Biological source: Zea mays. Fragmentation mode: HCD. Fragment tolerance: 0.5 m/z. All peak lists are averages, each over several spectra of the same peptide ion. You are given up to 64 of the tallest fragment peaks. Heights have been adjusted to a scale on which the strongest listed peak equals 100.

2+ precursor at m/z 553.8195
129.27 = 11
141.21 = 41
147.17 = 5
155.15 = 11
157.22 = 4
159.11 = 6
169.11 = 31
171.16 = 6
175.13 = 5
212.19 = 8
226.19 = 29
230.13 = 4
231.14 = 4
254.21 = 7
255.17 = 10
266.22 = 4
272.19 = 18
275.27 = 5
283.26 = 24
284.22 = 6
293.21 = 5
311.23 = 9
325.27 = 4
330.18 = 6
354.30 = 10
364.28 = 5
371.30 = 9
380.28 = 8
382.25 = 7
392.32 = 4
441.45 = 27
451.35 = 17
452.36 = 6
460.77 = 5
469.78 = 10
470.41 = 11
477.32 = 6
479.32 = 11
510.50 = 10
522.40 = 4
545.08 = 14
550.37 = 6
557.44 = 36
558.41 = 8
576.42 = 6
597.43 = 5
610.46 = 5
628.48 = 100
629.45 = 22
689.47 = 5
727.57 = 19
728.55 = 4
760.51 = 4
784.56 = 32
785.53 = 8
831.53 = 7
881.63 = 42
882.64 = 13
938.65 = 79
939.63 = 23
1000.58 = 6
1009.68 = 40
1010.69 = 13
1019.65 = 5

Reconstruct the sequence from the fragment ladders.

The precursor m/z of 553.8195 at charge 2+ translates to a neutral mass of 1105.624 Da.

Beginning at water plus a proton (19.018), read the y ions from the C-terminus:
y1 175.13: +156.11 = R
y2 272.19: +97.06 = P
y3 371.30: +99.11 = V
y4 470.41: +99.11 = V
y5 557.44: +87.03 = S
y6 628.48: +71.04 = A
y7 727.57: +99.09 = V
y8 784.56: +56.99 = G
y9 881.63: +97.07 = P
y10 938.65: +57.02 = G
y11 1009.68: +71.03 = A
From the final y ion to the whole peptide (MH+): 96.95 = P

b ladder as read from the N-terminus, with a proton (1.007) as the base:
b2 169.11: +168.10 = a gap that fits A + P (order open)
b3 226.19: +57.08 = G
b5 380.28: +154.09 = a gap that fits G + P (order open)
b6 479.32: +99.04 = V
b7 550.37: +71.05 = A

matched_peptide = PAGPGVASVVPR; calculated_mass = 1105.624 Da.

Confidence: 99%
Labelled peaks: 175.13 [y1], 272.19 [y2], 371.30 [y3], 470.41 [y4], 557.44 [y5], 628.48 [y6], 727.57 [y7], 364.28 [y7(2+)], 784.56 [y8], 881.63 [y9], 441.45 [y9(2+)], 938.65 [y10], 469.78 [y10(2+)], 1009.68 [y11], 169.11 [b2], 226.19 [b3], 380.28 [b5], 479.32 [b6], 550.37 [b7], 157.22 [y1-18], 254.21 [y2-18], 255.17 [y2-17], 354.30 [y3-17], 610.46 [y6-18], 141.21 [a2], 451.35 [a6], 522.40 [a7], 545.08 [parent-18(2+)], 558.41 [y5 isotope], 629.45 [y6 isotope], 728.55 [y7 isotope], 785.53 [y8 isotope], 882.64 [y9 isotope], 939.63 [y10 isotope], 1010.69 [y11 isotope]